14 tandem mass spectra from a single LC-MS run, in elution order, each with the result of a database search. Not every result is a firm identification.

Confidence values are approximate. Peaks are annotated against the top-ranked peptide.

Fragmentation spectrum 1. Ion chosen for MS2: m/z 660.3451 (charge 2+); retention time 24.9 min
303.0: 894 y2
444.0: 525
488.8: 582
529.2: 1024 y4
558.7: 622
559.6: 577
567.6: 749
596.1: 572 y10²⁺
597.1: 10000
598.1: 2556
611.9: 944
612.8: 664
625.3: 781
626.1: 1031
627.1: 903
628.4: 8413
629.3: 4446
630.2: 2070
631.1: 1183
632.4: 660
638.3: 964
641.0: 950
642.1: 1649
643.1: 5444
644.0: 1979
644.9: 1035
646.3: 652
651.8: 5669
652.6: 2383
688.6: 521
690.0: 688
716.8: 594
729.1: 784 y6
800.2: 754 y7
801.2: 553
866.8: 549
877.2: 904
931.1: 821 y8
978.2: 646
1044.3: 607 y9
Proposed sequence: KM[+15.9949]IMAVTPEQR
Estimated probability: 55%
Also possible: KMIM[+15.9949]AVTPEQR (40%)
The peaks do not settle the modification site.

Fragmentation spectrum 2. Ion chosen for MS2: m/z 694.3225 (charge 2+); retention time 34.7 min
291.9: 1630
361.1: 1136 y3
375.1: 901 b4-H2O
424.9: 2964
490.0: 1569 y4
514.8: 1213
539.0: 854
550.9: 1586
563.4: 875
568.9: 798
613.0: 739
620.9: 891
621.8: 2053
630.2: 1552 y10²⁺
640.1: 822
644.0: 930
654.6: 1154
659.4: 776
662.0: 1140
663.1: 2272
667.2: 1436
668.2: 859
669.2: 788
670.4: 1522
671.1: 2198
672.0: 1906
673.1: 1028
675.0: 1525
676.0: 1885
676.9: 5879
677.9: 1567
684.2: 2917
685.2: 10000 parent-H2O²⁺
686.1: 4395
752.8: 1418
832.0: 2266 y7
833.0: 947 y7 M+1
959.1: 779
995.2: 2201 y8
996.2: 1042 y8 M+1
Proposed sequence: AGTYYENVEVDK
Estimated probability: 99%

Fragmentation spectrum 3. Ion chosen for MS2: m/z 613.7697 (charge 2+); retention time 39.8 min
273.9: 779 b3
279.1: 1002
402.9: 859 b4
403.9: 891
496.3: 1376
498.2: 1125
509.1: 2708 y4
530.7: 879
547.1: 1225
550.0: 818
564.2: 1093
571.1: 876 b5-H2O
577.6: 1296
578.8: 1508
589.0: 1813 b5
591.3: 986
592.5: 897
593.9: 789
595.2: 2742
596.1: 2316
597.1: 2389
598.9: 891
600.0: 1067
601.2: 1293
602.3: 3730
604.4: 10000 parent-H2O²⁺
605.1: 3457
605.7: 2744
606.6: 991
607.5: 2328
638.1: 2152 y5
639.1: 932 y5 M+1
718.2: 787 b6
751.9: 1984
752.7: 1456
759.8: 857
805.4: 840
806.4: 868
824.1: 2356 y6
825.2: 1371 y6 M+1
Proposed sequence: TGDEWEFNTK
Estimated probability: 90%

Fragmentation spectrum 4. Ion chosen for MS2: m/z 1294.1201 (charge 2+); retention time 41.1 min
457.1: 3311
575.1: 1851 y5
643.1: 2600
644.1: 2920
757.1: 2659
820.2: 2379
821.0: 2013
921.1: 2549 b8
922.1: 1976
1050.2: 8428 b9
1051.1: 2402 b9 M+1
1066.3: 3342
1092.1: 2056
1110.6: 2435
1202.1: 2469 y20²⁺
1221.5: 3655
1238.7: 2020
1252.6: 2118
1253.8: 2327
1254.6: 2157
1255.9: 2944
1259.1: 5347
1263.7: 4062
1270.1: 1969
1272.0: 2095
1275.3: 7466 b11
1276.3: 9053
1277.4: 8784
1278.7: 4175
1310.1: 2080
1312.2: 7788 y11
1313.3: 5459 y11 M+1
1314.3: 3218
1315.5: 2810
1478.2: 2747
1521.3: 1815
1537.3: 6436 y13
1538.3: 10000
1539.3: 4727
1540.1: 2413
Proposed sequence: AILSDYEEEPQPQQQQQSQNVK
Estimated probability: 90%

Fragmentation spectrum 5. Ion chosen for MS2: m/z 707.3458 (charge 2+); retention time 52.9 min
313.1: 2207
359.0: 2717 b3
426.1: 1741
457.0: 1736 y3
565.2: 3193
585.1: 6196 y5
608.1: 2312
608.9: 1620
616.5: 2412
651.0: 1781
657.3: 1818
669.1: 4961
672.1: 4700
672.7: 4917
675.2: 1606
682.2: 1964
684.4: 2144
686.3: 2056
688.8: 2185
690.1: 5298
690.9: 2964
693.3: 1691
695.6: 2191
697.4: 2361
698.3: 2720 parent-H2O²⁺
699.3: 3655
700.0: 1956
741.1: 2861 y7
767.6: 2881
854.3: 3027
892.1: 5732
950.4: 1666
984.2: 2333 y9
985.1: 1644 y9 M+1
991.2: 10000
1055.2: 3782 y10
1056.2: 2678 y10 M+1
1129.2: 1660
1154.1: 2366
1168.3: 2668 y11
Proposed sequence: NMLANEGVGAFYK
Estimated probability: 99%

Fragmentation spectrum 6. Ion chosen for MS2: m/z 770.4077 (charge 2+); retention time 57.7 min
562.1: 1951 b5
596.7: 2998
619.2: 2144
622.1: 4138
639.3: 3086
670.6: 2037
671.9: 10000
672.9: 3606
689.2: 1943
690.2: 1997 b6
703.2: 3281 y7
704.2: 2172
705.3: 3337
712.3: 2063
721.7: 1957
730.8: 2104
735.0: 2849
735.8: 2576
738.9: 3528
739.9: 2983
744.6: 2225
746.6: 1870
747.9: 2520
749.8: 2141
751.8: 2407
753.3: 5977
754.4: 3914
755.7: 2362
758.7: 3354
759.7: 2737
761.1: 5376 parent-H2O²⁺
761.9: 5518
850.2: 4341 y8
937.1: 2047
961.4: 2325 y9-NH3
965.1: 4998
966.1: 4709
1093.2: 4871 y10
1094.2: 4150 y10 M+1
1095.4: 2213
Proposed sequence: IGYIDQFGTEAVVK
Estimated probability: 90%

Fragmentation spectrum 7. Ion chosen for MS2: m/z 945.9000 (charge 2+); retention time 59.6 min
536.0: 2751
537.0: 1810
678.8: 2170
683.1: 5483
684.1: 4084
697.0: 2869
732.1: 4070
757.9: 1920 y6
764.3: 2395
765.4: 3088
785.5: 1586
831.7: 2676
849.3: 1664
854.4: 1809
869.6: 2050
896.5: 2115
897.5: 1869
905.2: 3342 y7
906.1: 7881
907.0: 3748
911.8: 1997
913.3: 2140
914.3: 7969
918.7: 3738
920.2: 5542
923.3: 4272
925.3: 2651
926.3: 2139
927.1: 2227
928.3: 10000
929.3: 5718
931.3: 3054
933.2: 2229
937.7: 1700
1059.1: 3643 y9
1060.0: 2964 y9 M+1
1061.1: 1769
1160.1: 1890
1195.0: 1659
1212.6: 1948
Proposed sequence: FSSSFEM[+15.9949]PGFFTSEM[+15.9949]K
Estimated probability: 90%

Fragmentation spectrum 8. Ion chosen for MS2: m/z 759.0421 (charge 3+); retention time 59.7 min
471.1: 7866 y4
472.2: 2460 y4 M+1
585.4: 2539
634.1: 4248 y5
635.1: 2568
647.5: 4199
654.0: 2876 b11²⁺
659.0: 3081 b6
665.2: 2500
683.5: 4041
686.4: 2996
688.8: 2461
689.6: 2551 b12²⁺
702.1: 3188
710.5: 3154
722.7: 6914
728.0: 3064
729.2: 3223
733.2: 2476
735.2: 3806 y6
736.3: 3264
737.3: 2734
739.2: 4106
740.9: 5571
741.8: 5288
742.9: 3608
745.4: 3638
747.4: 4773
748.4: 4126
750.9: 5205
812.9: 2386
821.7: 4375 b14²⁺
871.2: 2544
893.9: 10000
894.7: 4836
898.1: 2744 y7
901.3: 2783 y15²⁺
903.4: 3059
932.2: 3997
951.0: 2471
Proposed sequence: LSC[+57.0215]LGQQINYEAYTYPVQK
Estimated probability: 90%

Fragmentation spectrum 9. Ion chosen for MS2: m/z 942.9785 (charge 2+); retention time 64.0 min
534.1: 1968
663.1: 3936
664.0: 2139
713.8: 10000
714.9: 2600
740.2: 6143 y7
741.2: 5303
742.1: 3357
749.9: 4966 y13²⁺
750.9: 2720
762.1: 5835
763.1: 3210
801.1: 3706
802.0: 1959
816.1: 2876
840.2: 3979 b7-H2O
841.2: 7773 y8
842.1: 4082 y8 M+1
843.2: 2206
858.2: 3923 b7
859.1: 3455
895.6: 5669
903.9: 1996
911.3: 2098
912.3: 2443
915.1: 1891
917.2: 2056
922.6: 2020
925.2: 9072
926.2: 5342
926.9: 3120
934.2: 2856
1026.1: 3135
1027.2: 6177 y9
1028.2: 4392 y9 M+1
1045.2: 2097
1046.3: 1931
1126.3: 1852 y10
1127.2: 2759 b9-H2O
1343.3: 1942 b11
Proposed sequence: EQEPQFVWTPTPLNAK
Estimated probability: 90%

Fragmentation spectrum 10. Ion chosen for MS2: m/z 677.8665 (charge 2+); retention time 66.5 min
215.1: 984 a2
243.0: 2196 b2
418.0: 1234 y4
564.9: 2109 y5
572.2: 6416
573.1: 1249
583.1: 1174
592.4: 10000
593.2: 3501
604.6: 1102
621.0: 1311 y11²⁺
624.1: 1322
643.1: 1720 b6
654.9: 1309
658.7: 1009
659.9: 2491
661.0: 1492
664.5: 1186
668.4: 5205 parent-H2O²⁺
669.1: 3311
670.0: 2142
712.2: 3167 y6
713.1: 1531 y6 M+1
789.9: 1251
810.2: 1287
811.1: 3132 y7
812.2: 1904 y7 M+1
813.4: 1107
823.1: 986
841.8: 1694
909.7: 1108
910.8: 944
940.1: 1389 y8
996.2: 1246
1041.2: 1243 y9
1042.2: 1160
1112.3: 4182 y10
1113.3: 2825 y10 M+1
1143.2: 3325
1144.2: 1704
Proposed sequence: IEATEVFFAVTK
Estimated probability: 99%

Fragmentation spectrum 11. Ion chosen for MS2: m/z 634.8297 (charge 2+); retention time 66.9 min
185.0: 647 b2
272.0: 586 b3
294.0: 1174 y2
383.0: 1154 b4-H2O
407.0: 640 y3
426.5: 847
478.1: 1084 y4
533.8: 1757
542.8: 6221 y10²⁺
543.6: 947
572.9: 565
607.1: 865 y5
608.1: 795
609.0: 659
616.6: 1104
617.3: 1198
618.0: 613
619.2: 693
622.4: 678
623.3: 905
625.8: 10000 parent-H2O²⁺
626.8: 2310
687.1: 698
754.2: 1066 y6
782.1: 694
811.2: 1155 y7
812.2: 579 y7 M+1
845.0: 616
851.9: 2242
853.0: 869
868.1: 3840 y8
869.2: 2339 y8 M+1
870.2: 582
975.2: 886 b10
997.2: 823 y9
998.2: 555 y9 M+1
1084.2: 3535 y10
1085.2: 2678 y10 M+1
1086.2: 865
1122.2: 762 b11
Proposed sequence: ALSEGGFEALFK
Estimated probability: 99%

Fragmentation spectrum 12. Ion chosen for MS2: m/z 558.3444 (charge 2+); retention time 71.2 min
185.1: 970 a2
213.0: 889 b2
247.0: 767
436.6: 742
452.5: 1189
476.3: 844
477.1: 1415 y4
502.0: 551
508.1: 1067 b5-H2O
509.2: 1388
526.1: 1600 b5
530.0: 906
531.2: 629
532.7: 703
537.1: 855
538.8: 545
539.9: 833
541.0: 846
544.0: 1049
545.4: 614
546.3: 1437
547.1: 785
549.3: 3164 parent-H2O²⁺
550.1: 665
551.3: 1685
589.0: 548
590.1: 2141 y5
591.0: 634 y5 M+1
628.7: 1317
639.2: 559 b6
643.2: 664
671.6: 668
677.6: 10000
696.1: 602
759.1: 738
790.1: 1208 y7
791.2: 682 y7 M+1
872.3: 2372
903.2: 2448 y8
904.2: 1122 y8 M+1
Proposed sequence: VLLSLIGWSK
Estimated probability: 99%

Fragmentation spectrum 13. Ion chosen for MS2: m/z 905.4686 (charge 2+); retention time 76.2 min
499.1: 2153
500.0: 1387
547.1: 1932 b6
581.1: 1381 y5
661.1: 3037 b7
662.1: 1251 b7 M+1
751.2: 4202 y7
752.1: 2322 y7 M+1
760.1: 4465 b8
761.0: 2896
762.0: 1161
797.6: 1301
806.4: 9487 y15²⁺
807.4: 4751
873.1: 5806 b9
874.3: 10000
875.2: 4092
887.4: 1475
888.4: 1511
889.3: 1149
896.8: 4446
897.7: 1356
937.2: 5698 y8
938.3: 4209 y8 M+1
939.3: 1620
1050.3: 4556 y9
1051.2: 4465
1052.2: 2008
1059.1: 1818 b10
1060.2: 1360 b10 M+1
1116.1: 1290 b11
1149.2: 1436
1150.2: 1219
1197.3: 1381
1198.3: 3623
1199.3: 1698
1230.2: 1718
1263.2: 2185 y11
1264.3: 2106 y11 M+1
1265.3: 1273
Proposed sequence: [-17.0265]-QSPGGHNVIWGLYSALK
Estimated probability: 99%

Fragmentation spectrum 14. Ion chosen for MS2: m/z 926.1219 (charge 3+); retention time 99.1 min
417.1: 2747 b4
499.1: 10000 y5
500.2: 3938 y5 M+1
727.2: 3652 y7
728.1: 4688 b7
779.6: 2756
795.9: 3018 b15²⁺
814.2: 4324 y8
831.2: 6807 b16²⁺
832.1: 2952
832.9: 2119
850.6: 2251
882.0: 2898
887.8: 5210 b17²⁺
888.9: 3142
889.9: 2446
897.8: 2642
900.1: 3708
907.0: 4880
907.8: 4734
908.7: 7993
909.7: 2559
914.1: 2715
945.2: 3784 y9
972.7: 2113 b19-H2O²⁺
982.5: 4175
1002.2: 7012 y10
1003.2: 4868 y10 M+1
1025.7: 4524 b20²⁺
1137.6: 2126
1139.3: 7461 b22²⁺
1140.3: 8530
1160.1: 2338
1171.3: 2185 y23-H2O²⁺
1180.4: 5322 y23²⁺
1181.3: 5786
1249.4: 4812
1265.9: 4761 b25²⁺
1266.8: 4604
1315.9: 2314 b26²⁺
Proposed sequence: TDSIPVDAETMDMLAALGMSDLPGVVK
Estimated probability: 90%

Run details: The peptides result from digestion with trypsin. The peptide ions were fragmented by CID. The fragment scans are low resolution (about ±0.5 m/z).